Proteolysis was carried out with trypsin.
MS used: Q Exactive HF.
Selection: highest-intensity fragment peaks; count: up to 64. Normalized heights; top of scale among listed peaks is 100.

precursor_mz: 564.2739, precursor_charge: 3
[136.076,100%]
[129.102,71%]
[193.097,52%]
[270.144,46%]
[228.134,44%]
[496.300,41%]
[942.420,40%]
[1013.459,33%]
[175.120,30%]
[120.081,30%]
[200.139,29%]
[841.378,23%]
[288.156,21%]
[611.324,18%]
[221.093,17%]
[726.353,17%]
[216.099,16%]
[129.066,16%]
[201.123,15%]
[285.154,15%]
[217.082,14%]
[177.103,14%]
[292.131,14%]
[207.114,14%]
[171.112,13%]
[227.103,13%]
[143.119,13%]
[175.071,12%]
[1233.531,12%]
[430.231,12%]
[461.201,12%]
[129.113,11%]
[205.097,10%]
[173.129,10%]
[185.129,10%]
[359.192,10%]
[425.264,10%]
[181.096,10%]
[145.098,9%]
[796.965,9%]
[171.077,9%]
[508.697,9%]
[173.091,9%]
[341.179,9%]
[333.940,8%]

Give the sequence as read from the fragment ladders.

Taking the precursor at m/z 564.2739 with its charge of 3+, we get a neutral mass of 1689.800 Da.

y series, C-terminal end first, starting from the mass of water plus a proton (19.018):
y1 175.120: +156.102 = R
y3 425.264: +250.144 = perhaps H + L/I (order unknown)
y4 496.300: +71.036 = A
y5 611.324: +115.024 = D
y6 726.353: +115.029 = D
y7 841.378: +115.025 = D
y8 942.420: +101.042 = T
y9 1013.459: +71.039 = A
y11 1233.531: +220.072 = perhaps G + Y (order unknown)
Going from the last y ion to the whole peptide (MH+): 457.28 = a stretch that the mass alone does not identify

b-ion ladder, read starting at the N-terminus, from a single proton (1.007):
b2 175.071: +174.064 = perhaps A + C, or S + S (order unknown)
b3 288.156: +113.085 = L/I
b4 359.192: +71.036 = A

b 359.192 plus y 1233.531 differs from the neutral mass plus two protons by 99.09 = V

Together the steps give <174.064>LAV<220.072>ATDDDA<250.144>R, with each open stretch written as its mass. I and L are not distinguished.

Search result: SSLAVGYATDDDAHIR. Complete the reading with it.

SS weighs 174.064, for the gap of 174.064.
GY weighs 220.085, for the gap of 220.072.
HI weighs 250.143, for the gap of 250.144.
Peptide mass: 1689.796 Da (calculated).

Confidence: high, 99%
Peak assignments:
ion	m/z
immonium R	129.113
immonium Y	136.076
internal-AV-CO	143.119
internal-AT-CO	145.098
internal-AV	171.112
internal-AT	173.091
internal-SL-CO	173.129
b2	175.071
y1	175.120
internal-LA	185.129
internal-GY-CO	193.097
internal-SL	201.123
internal-TD	217.082
internal-GY	221.093
internal-AVG	228.134
b3-H2O	270.144
b3	288.156
internal-GYA	292.131
b4-H2O	341.179
b4	359.192
y3	425.264
y4	496.300
y5	611.324
y6	726.353
y7	841.378
y8	942.420
y9	1013.459
y11	1233.531